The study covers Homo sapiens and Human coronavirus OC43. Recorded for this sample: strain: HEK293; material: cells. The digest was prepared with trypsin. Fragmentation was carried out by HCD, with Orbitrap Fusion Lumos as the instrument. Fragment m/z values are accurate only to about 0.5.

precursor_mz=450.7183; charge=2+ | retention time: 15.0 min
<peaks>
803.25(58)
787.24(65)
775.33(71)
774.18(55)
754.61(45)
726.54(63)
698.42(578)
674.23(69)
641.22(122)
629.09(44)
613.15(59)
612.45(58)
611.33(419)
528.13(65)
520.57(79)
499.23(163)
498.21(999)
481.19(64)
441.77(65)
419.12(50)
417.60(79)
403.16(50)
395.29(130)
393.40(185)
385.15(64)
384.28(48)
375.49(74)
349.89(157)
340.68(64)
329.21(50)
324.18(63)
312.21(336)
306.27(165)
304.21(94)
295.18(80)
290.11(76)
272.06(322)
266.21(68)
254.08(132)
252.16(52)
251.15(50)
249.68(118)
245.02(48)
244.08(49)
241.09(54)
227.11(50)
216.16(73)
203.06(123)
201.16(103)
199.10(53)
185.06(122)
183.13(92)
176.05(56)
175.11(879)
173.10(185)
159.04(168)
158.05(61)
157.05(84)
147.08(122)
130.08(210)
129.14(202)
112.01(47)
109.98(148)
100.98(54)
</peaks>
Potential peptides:
  DSSLWHR	99%
PTMs: none; Formula: C39H57N13O12; Theoretical neutral mass: 899.4250 Da; Backbone bonds with an ion: 5 of 6; Source protein: Protein FAM53B (FAM53B, Q14153); Residues whose order the peaks leave open: H6-R7
Ion assignments:
- 109.98: immonium H
- 157.05: y1-H2O
- 159.04: immonium W
- 175.11: y1 or a2
- 185.06: b2-H2O
- 203.06: b2
- 272.06: b3-H2O
- 290.11: b3
- 295.18: y2-NH3
- 306.27: y4²⁺
- 312.21: y2
- 349.89: y5²⁺
- 385.15: b4-H2O
- 393.40: y6²⁺
- 403.16: b4
- 481.19: y3-NH3
- 498.21: y3
- 499.23: y3 iso1
- 611.33: y4
- 612.45: y4 iso1
- 698.42: y5